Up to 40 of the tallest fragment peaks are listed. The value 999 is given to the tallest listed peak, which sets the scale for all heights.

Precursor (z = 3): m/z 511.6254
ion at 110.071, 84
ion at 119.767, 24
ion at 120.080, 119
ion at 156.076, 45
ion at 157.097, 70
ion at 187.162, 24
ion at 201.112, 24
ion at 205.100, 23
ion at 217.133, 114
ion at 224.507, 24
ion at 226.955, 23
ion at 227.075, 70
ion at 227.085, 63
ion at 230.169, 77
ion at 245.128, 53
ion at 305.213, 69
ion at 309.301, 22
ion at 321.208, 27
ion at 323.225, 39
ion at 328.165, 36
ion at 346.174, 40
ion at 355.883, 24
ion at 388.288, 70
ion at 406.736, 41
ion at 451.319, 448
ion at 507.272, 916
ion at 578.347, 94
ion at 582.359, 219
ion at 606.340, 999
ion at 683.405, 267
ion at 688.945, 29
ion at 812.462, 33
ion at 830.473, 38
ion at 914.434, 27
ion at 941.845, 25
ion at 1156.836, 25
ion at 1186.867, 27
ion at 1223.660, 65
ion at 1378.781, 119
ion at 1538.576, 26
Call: (+304.21)-SDVPFTMK(+304.21) [99%]
Mods: a TMTpro tag on the N-terminus and a TMTpro tag on K8
Bonds covered: 6 of 7
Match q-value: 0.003
Observed mass: 1531.854 Da
Order not shown by the fragments: S1-D2
Ions assigned: 120.080 is immonium F, 217.133 is PF-CO internal, 245.128 is PF internal, 305.213 is whole tag, 328.165 is PFT-H2O internal, 346.174 is PFT internal, 406.736 is y4-H2O²⁺, 451.319 is y1, 507.272 is b2, 578.347 is a3, 582.359 is y2, 606.340 is b3, 683.405 is y3, 812.462 is y4-H2O, 830.473 is y4

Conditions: The proteins had been digested by trypsin. Mass spectrometer: Orbitrap Exploris 480. Fragments with a clear isotope pattern were recalculated as singly charged ions.